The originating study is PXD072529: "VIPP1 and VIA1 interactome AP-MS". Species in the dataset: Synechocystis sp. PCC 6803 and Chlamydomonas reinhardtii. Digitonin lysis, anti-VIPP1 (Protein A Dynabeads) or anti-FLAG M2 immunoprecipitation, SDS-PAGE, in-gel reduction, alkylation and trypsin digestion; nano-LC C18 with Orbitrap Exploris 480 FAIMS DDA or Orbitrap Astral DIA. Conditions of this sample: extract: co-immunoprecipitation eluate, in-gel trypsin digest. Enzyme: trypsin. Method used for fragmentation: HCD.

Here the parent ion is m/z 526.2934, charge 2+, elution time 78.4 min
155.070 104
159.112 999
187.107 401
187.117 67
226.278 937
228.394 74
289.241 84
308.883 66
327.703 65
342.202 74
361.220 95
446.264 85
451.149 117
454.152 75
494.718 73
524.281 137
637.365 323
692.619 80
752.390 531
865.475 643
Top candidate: SVLDLYVSR (confident, 99%)
Modified residues: none; Error: +1.2 ppm; Explained intensity: 64%; From protein: Uncharacterized protein (CHLRE_12g513500v5, A0A2K3D3K4); Observed mass: 1050.572 Da
Peak identities: {"159.112": "a(2)", "187.107": "b(2)", "342.202": "internal LDL", "361.220": "y(3)", "524.281": "y(4)", "637.365": "y(5)", "752.390": "y(6)", "865.475": "y(7)"}